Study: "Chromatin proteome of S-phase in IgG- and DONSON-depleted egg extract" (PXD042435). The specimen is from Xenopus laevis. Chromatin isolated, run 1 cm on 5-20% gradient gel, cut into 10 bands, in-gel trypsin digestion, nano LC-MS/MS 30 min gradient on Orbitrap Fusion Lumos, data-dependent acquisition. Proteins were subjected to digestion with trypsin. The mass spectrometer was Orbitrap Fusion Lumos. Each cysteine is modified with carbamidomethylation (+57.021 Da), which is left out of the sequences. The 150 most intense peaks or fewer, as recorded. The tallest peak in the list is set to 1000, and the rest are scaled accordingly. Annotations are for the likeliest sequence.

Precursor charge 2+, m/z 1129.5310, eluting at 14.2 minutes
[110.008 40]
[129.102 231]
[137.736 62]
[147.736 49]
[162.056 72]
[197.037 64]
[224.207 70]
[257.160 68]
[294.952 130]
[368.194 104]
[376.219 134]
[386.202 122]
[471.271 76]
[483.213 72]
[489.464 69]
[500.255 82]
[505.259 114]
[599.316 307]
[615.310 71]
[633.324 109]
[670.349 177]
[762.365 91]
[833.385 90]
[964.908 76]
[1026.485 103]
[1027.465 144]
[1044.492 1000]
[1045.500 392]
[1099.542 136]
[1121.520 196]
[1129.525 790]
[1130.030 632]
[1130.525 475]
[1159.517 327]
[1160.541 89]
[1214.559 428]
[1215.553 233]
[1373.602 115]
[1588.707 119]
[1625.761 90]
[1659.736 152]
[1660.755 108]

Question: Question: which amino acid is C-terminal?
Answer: Lysine, i.e. K.

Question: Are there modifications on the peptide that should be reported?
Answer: None to report.

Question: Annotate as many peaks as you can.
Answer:
| m/z | ion |
|---|---|
| 376.219 | y3 +TQK |
| 505.259 | y4 +E |
| 633.324 | y5 +Q |
| 762.365 | y6 +E |
| 833.385 | y7 +A |
| 1044.492 | y9 +PN |
| 1159.517 | y10 +D |
| 1588.707 | y14 |
| 1659.736 | y15 +A |
| 257.160 | b3 +AGK |
| 386.202 | b4 +E |
| 500.255 | b5 +N |
| 599.316 | b6 +V |
| 670.349 | b7 +A |
| 1099.542 | b11 |
| 1214.559 | b12 +D |
| 1625.761 | b16 |
| 129.102 | y1-H2O |
| 615.310 | y5-H2O |
| 1026.485 | y9-H2O |
| 1027.465 | y9-NH3 |
| 368.194 | b4-H2O |
| 483.213 | b5-NH3 |
| 1129.525 | precursor++ |
| 1045.500 | y9 M+1 |
| 1130.030 | precursor++ M+1 |
| 1130.525 | precursor++ M+2 |
| 1215.553 | b12 M+1 |

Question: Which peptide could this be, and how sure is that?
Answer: AGKENVASENVDPNAEQETQK
Match confidence: confident, 99%
Not ruled out: none close